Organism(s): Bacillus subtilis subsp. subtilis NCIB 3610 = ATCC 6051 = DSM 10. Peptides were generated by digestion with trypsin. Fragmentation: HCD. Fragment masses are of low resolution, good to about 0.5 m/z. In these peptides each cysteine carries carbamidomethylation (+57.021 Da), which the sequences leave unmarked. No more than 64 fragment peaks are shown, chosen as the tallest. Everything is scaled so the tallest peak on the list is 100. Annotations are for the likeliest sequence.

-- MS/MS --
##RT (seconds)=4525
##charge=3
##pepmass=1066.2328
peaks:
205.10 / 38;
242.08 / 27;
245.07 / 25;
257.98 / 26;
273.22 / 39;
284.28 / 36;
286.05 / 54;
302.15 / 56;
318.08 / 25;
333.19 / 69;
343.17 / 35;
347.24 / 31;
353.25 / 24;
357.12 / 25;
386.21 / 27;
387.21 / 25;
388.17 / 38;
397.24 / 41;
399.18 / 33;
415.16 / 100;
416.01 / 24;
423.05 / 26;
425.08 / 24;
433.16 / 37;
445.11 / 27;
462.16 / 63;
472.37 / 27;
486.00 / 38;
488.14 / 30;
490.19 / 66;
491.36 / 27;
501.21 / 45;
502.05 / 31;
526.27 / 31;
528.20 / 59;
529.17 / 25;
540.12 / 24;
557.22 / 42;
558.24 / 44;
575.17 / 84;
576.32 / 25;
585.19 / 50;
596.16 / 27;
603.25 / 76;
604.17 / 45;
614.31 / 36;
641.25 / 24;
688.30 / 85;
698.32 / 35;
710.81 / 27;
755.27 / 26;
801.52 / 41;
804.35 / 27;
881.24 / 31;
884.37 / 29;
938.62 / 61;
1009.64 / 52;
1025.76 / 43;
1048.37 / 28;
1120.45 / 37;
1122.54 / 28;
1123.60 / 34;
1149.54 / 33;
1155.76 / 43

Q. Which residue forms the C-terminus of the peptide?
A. That is lysine (K).

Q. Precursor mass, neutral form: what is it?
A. 3195.677 Da. Working: subtract the proton mass 1.00728 from the m/z, then multiply by 3.

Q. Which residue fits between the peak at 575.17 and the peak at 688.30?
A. The spacing of 113.13 matches leucine or isoleucine (L/I), whose residue mass is 113.08.

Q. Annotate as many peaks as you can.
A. 333.19 is y3, 462.16 is y4, 575.17 is y5, 688.30 is y6, 801.52 is y7, 938.62 is y8, 1009.64 is y9, 1122.54 is y10, 804.35 is y14^2+, 1120.45 is y21^2+, 1155.76 is y22^2+, 205.10 is b2, 318.08 is b3, 433.16 is b4, 490.19 is b5, 603.25 is b6, 257.98 is y2-18, 445.11 is y4-17, 755.27 is b8-18 or y13^2+, 491.36 is b5 isotope, 576.32 is y5 isotope

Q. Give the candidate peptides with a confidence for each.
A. GFIDGLLGNASTLSTAAVQEELAHILLEGEK [0.98]

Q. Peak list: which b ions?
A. b2, b3, b4, b5 and b6.

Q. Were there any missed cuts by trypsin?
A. No.

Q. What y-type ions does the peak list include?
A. y3, y4, y5, y6, y7, y8, y9, y10, y14, y21 and y22.

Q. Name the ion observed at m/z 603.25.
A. Ion b6 is the peak at m/z 603.25: the first 6 residues (GFIDGL), charge 1+.